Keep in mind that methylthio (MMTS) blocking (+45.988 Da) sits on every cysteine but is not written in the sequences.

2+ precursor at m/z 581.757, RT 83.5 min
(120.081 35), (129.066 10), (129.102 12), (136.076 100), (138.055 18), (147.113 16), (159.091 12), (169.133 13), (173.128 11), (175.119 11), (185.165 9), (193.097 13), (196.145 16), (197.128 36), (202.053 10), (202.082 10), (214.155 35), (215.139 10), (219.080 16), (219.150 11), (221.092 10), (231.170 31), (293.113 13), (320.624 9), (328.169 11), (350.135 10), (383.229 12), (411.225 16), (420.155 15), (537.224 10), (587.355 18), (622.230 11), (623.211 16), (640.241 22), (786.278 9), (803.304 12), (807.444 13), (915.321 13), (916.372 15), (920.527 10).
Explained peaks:
- y2 +IV, 231.170
- b2 +AM[+15.9949], 219.080
- b4 +SN, 420.155
- b6 +YG, 640.241
- b7 +Y, 803.304
- b6-H2O, 622.230
- b6-NH3, 623.211
- b7-NH3, 786.278
- b8-NH3, 915.321
- internal GYE, 350.135
- Y immonium, 136.076
Best candidate: AM[+15.9949]SNYGYEIV
How sure: very strong, 99%
Competing matches: nothing close
Molecular formula: C51H75N11O18S
Intensity explained: 38%
Bond coverage: 5 of 9
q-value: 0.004
Protein's organism: Marchantia polymorpha
Precursor neutral mass: 1161.499 Da

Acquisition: The origin of the sample is Marchantia polymorpha. Protein digestion was performed with trypsin. The measurements used Orbitrap Exploris 480 as the mass spectrometer and HCD for fragmentation.